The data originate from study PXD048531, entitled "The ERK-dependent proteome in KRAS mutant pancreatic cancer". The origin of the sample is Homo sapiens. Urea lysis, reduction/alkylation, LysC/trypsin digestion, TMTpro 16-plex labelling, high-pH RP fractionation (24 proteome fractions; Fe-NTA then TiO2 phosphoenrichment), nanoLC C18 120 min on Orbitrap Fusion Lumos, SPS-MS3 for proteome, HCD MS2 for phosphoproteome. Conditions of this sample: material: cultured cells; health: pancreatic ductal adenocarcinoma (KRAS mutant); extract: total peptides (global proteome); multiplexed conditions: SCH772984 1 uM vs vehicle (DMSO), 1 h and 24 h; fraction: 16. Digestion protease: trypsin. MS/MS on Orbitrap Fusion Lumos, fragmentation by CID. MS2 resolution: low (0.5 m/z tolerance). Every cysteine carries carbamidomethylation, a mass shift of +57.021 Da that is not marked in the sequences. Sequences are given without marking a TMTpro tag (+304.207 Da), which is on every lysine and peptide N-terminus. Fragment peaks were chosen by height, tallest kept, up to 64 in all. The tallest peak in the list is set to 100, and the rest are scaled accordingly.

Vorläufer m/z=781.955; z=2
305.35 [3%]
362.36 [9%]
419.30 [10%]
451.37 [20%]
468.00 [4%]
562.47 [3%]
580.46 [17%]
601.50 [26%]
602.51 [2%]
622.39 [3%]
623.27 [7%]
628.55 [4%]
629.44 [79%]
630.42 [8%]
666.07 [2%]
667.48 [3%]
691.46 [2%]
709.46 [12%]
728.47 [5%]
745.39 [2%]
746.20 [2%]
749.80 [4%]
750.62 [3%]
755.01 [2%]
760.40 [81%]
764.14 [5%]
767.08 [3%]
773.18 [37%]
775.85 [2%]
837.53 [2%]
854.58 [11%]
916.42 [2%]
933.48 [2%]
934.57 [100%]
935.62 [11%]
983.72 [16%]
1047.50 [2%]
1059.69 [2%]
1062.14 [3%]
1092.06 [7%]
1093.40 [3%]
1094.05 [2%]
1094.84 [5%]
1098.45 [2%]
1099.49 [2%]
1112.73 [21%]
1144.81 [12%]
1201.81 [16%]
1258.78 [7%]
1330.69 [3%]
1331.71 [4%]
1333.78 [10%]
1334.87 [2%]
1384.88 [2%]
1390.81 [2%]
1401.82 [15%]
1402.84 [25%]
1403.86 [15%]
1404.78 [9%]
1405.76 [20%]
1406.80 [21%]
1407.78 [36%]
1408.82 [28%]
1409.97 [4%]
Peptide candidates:
1) GGPLPQEEK	0.99
Mods: only the fixed ones
Molecular formula: C57[13C]14H117N13[15N]4O21
Matched intensity: 53%
Cleavages seen: 6 of 8
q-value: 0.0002
Protein: pre-mRNA 3' end processing protein WDR33 (WDR33, Q9C0J8)
Observed mass: 1561.895 Da
Fragment assignments: 934.57 = y5, 629.44 = b4, 773.18 = p-H2O++, 601.50 = y8++ or a4, 1112.73 = b8, 451.37 = y1, 580.46 = y2, 983.72 = b7, 1201.81 = y8, 1144.81 = y7, 709.46 = y3, 935.62 = y5 13C, 854.58 = b6, 419.30 = b2, 362.36 = b1, 630.42 = b4 13C, 468.00 = y5++, 562.47 = y2-H2O, 691.46 = y3-H2O